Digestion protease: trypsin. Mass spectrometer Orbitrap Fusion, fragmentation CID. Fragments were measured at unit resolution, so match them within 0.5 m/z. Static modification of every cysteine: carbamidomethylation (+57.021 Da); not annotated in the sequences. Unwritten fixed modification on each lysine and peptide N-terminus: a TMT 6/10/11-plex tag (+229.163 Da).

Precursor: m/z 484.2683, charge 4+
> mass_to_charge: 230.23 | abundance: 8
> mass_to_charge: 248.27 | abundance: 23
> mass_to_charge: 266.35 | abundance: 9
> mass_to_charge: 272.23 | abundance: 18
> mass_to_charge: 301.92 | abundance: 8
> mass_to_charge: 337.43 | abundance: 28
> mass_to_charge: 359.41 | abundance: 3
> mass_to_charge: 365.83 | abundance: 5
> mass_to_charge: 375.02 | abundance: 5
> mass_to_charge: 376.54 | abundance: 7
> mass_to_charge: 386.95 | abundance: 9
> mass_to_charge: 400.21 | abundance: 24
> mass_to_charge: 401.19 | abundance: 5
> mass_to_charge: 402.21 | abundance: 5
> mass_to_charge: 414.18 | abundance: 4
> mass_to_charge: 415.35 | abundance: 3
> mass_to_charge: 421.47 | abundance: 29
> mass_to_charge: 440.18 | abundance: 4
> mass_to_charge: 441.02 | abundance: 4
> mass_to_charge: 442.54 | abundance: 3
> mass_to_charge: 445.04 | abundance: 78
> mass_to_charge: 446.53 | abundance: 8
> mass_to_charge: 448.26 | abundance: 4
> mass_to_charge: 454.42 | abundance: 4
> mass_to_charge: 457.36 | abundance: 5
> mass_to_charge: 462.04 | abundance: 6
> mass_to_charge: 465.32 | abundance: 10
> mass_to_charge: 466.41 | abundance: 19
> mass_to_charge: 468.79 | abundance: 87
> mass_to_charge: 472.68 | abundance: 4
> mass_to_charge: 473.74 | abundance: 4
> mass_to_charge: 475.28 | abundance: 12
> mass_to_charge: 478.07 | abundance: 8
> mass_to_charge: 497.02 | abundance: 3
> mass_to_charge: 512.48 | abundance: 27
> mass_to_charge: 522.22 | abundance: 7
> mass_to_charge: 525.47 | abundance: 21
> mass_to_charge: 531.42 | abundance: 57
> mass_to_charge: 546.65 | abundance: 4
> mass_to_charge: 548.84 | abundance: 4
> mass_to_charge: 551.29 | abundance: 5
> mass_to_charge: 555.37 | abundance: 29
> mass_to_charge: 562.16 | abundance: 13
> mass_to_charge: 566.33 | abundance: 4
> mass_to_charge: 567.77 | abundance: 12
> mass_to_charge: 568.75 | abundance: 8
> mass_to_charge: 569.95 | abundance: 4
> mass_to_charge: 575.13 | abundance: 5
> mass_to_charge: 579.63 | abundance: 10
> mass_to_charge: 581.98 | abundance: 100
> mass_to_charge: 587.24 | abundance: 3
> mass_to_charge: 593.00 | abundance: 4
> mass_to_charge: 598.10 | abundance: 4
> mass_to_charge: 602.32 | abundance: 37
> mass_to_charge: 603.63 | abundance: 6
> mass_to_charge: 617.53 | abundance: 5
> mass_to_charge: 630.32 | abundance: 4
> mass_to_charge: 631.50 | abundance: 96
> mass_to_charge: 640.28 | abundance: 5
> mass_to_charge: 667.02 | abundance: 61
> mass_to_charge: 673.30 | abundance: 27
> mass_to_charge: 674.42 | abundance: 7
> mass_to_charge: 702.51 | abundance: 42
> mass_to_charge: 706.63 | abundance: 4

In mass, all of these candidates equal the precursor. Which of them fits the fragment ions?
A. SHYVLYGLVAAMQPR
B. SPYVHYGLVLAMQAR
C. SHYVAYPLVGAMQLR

Best fit: A
b and y ions matched in the spectrum: 18 for A, 2 for B and 4 for C.

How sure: 99%
Peak identities: 272.23: y(2), 400.21: y(3), 531.42: y(4), 266.35: y(4)++, 602.32: y(5), 301.92: y(5)++, 673.30: y(6), 337.43: y(6)++, 386.95: y(7)++, 454.42: b(2), 525.47: b(7)++, 581.98: b(8)++, 631.50: b(9)++, 667.02: b(10)++, 702.51: b(11)++, 401.19: y(3) 13C, 674.42: y(6) 13C